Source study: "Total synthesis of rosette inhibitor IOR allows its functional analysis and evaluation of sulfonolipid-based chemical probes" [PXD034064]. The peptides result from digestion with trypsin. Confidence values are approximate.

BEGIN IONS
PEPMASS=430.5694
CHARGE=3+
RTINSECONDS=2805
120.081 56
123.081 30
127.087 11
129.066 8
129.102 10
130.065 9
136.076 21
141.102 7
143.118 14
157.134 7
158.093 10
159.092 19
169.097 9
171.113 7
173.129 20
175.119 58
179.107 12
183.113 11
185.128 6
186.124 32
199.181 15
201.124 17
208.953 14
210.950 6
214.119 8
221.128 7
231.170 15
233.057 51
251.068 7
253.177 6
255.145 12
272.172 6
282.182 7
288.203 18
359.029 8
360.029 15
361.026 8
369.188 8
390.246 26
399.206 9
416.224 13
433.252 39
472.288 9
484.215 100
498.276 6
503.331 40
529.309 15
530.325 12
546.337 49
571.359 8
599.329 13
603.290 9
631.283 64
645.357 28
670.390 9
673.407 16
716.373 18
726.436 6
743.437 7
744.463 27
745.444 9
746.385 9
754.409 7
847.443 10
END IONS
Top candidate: RPDDFIISK(+43.01)R
Certainty: highly likely, 90%
Modified residues: carbamylation on K9
Calculated mass: 1288.6888 Da
Precursor error: -1.9 ppm
Explained intensity: 37%
Bonds covered: 6 of 9
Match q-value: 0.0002
Organism: Salpingoeca rosetta
Annotation:
m/z 484.215: b4
m/z 631.283: b5
m/z 175.119: y1
m/z 120.081: imm(F)
m/z 546.337: y4
m/z 433.252: y3
m/z 529.309: y4-NH3
m/z 416.224: y3-NH3
m/z 158.093: y1-NH3
m/z 603.290: a5
m/z 369.188: b3